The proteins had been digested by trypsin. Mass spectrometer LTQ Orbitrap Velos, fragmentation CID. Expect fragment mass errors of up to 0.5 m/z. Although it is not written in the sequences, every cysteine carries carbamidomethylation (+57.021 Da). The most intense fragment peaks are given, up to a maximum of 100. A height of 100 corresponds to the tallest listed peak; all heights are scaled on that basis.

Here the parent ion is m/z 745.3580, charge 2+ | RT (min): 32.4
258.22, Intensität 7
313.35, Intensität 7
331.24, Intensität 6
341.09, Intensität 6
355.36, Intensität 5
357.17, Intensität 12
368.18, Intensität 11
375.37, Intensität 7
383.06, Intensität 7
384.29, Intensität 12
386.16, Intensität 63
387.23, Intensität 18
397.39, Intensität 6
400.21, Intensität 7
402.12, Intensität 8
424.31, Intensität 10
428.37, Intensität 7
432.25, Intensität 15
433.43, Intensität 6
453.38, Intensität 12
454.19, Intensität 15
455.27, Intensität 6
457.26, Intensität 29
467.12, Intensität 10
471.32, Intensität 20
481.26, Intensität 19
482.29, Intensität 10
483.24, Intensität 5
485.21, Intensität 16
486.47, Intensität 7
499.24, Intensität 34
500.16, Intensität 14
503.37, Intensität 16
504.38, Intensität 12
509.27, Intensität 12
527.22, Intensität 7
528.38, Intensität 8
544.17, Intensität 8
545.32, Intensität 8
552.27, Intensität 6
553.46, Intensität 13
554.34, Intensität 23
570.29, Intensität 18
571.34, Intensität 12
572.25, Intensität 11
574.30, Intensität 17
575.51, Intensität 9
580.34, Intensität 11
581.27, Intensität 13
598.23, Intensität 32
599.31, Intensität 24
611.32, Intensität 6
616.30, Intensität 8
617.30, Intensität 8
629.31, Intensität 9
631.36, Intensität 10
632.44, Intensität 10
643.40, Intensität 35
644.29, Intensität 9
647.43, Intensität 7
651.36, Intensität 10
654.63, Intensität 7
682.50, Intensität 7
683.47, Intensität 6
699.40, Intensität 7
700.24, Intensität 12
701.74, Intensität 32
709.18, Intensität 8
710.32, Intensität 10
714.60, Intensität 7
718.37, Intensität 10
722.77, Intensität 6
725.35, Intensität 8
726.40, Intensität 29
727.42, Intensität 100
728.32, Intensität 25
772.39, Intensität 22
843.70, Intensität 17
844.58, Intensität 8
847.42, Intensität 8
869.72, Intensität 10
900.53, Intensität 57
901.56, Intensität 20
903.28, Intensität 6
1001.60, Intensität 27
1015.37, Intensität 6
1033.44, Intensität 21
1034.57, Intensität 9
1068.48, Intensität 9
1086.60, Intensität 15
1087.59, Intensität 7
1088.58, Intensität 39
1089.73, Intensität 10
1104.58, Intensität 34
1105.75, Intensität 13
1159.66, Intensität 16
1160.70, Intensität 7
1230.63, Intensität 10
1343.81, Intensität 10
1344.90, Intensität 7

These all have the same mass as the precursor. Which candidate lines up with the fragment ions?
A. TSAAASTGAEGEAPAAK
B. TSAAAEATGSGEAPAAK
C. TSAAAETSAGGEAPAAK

Candidate A. Count of matched b and y ions: 20 for A, 14 for B and 16 for C.

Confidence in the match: firm, 99%
Matched peaks: 313.35 b4-H2O, 331.24 b4, 384.29 b5-H2O, 386.16 y4, 387.23 y4 isotope, 402.12 b5, 457.26 y5, 471.32 b6-H2O, 580.34 y13²⁺, 629.31 b8-H2O, 643.40 y7, 644.29 y7 isotope, 647.43 b8, 651.36 y15²⁺, 700.24 b9-H2O, 718.37 b9, 772.39 y8, 843.70 y9, 844.58 y9 isotope, 847.42 b10, 900.53 y10, 901.56 y10 isotope, 1001.60 y11, 1015.37 b12-H2O, 1033.44 b12, 1034.57 b12 isotope, 1086.60 b13-H2O, 1087.59 b13-H2O isotope, 1088.58 y12, 1089.73 y12 isotope, 1104.58 b13, 1105.75 b13 isotope, 1159.66 y13, 1160.70 y13 isotope, 1230.63 y14, 1343.81 b16, 1344.90 b16 isotope